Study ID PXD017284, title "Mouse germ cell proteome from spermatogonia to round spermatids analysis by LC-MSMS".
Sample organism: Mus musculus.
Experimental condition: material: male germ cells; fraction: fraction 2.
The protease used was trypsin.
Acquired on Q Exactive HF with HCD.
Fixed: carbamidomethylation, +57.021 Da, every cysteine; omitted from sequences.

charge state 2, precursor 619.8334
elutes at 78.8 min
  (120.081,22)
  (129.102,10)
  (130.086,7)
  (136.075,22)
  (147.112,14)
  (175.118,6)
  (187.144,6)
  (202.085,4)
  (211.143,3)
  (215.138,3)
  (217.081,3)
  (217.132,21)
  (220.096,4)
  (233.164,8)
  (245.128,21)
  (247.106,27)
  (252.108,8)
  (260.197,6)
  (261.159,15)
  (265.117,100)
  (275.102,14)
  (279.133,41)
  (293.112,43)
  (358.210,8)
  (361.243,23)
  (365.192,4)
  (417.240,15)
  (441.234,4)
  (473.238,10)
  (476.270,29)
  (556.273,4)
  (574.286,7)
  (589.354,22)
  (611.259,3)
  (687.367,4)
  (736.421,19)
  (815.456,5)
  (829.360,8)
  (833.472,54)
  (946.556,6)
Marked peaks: {"y1 +K": 147.112, "y2 +L": 260.197, "y3 +T": 361.243, "y4 +N(deam)": 476.270, "y5 +L": 589.354, "y6 +F": 736.421, "y7 +P": 833.472, "y7 2+": 417.240, "y8 +L": 946.556, "b2 +EY": 293.112, "y1-H2O": 129.102, "y1-NH3": 130.086, "y7-H2O": 815.456, "b2-H2O": 275.102, "a2": 265.117, "internal TL-CO": 187.144, "internal LP": 211.143, "internal TL": 215.138, "internal N(deam)T": 217.081, "internal PF-CO": 217.132, "internal FL-CO": 233.164, "internal PF": 245.128, "internal FL": 261.159, "internal LPF": 358.210, "internal PFLN(deam)": 473.238, "internal PFLN(deam)T": 574.286, "internal PFLN(deam)TL": 687.367, "imm. F": 120.081, "imm. Y": 136.075}
ID: EYLPFLN(deam)TLK, probability 0.99
Modified residues: deamidation on N7
Monoisotopic mass: 1237.6594 Da
Cleavages seen: 8 of 9
Taxon: Mus musculus
Order not fixed by the main ion series: E1-Y2